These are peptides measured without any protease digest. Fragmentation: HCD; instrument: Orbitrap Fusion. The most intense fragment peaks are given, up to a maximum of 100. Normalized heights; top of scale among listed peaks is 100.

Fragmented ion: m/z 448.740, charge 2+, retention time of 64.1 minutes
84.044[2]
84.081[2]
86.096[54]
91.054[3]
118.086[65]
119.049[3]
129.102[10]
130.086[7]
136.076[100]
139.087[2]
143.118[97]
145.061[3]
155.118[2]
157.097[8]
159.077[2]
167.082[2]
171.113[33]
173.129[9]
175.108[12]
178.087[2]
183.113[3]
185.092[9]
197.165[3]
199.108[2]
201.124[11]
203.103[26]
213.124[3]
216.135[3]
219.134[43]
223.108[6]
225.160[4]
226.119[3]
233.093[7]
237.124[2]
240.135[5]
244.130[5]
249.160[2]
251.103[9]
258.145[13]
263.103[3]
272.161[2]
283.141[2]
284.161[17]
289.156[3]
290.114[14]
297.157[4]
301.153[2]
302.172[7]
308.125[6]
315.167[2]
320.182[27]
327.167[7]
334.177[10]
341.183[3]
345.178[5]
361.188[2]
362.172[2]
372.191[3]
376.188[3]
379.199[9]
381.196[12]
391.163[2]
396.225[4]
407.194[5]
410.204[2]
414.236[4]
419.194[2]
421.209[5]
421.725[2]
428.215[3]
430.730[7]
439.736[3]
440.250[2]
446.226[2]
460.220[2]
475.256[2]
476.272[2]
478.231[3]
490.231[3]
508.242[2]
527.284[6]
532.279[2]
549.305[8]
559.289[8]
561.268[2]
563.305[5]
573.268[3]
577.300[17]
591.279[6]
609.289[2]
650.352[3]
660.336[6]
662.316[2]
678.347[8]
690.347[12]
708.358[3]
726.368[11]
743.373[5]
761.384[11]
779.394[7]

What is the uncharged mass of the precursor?
With 1.00728 as the proton mass, (m/z − 1.00728) × 2 = 895.465 Da.

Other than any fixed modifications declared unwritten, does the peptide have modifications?
No, nothing to report.

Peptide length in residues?
It contains 9 residues.

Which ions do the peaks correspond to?
118.09 = y1 +V | 219.13 = y2 +T | 320.18 = y3 +T | 476.27 = y5 +GV | 563.31 = y6 +S | 726.37 = y7 +Y | 171.11 = b2 +GL | 334.18 = b3 +Y | 421.21 = b4 +S | 478.23 = b5 +G | 577.30 = b6 +V | 678.35 = b7 +T | 779.39 = b8 +T | 201.12 = y2-H2O | 302.17 = y3-H2O | 708.36 = y7-H2O | 460.22 = b5-H2O | 559.29 = b6-H2O | 660.34 = b7-H2O | 761.38 = b8-H2O | 143.12 = a2 | 549.31 = a6 | 650.35 = a7 | 439.74 = p-H2O(2+) | 129.10 = int(GV-CO) | 145.06 = int(SG) | 157.10 = int(GV) | 175.11 = int(TT-CO) | 185.09 = int(TT-H2O) | 203.10 = int(TT) | 223.11 = int(YS-CO) | 226.12 = int(SGV-H2O) | 233.09 = int(YS-H2O) | 240.14 = int(GVT-H2O) | 244.13 = int(SGV) | 251.10 = int(YS) | 258.15 = int(GVT) | 290.11 = int(YSG-H2O) | 308.13 = int(YSG) | 345.18 = int(SGVT) | 407.19 = int(YSGV) | 86.10 = imm. L/I | 136.08 = imm. Y

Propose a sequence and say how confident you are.
GLYSGVTTV
Est. probability: 0.99